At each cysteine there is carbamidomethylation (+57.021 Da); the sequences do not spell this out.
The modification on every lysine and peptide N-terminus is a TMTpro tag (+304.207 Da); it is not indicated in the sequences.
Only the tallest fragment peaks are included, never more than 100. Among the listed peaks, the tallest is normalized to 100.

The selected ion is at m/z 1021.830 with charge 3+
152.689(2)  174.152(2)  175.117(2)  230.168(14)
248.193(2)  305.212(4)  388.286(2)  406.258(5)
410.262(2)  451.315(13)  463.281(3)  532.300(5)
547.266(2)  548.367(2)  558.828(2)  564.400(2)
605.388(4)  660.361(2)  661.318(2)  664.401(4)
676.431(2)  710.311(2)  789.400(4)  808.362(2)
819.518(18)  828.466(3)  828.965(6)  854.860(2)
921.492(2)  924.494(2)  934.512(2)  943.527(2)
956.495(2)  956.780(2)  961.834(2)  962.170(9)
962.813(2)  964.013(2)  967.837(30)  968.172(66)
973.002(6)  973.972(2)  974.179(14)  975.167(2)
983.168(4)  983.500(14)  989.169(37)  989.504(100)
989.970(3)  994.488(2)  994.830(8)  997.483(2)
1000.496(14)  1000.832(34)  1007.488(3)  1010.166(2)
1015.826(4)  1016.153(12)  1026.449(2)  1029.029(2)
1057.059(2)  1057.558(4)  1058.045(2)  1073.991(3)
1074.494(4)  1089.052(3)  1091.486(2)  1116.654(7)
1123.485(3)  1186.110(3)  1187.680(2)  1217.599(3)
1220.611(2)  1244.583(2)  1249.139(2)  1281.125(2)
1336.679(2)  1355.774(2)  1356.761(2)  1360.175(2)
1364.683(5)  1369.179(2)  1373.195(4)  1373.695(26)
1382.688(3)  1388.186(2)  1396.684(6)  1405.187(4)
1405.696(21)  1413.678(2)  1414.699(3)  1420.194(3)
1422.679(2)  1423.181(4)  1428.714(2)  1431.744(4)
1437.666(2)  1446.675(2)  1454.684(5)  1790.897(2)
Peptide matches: {"TGS[+79.9663]QEGTSM[+15.9949]EGSRPAAPAEPGTLK": "98%"}
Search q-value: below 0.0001
Observed mass: 3062.468 Da
Annotation: 305.21 is intact tag | 406.26 is b1 | 410.26 is y5^2 | 451.32 is y1 | 463.28 is b2 | 532.30 is b3-H3PO4 | 558.83 is y8^2 | 564.40 is y2 | 660.36 is b4-H3PO4 | 789.40 is b5-H3PO4 | 819.52 is y5 | 828.47 is y14^2 | 828.97 is y14^2 13C | 854.86 is b13^2 | 989.17 is precursor-H3PO4^3 | 989.50 is precursor-H3PO4^3 13C | 1000.50 is precursor-CH4SO^3 | 1000.83 is precursor-CH4SO^3 13C | 1015.83 is precursor-H2O^3 | 1016.15 is precursor-NH3^3 | 1057.06 is y19-CH4SO^2 | 1057.56 is y19-CH4SO^2 13C | 1073.99 is b19-H3PO4^2 | 1074.49 is b19-H3PO4^2 13C | 1089.05 is y19^2 | 1116.65 is y8 | 1187.68 is y9 | 1217.60 is y21^2 | 1355.77 is y11

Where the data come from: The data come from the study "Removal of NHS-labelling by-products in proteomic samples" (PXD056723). Organisms in this study: Homo sapiens and Bos taurus. Tryptic digests labelled with TMTpro, quenched/treated with Tris, hydroxylamine or methylamine (or methanol, ammonium hydroxide for protein mix, 3 h); channels pooled and phosphopeptides enriched with magnetic Zr IMAC beads; LC-MS/MS on Orbitrap Ascend. Recorded for this sample: strain: Expi293; material: cell line tryptic peptides; treatment: pooled quench conditions; extract: phosphopeptide enriched (Zr IMAC); pooled channels: Tris, hydroxylamine, methylamine quench. Proteolysis: trypsin. Fragmentation: HCD; instrument: Orbitrap Ascend.